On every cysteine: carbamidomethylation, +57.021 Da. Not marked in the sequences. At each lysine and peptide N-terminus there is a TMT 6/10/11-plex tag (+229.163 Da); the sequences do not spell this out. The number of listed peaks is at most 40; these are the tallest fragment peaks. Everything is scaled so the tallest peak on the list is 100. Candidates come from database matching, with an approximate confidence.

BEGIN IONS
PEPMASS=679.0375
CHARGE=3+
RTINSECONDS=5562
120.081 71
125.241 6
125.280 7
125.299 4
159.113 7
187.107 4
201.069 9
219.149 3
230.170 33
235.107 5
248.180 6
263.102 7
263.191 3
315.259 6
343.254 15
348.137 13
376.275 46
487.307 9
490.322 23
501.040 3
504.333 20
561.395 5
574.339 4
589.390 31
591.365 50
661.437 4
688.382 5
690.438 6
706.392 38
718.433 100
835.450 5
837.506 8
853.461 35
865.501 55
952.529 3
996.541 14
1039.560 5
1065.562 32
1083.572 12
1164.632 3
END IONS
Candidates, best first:
#1 IFVEFMSVFDSQK, 99%
Chemical formula: C90[13C]8H149N17[15N]2O25S
Calculated monoisotopic mass: 2034.0902 Da
Mass error: +0.2 ppm
Explained intensity: 92%
Order not shown by the fragments: none
Matched peaks: {"y_1": 376.275, "y_2": 504.333, "y_3": 591.365, "y_4": 706.392, "y_5": 853.461, "y_6": 952.529, "y_7": 1039.560, "b_1": 343.254, "b_2": 490.322, "b_3": 589.390, "b_4": 718.433, "b_5": 865.501, "b_6": 996.541, "b_7": 1083.572, "y_2-NH3": 487.307, "y_3-NH3": 574.339, "y_4-H2O": 688.382, "y_5-H2O": 835.450, "b_7-H2O": 1065.562, "b_8-H2O": 1164.632, "a_1": 315.259, "a_3": 561.395, "a_4": 690.438, "a_5": 837.506, "int SV-CO": 159.113, "int SV": 187.107, "int FD-CO": 235.107, "int FD": 263.102, "imm(F)": 120.081, "whole tag": 230.170}

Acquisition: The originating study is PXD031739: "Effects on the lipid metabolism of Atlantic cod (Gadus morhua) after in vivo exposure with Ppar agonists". Derived from Gadus morhua. Recorded for this sample: material: liver. Enzyme: trypsin. The instrument was Q Exactive, and the fragmentation method was HCD.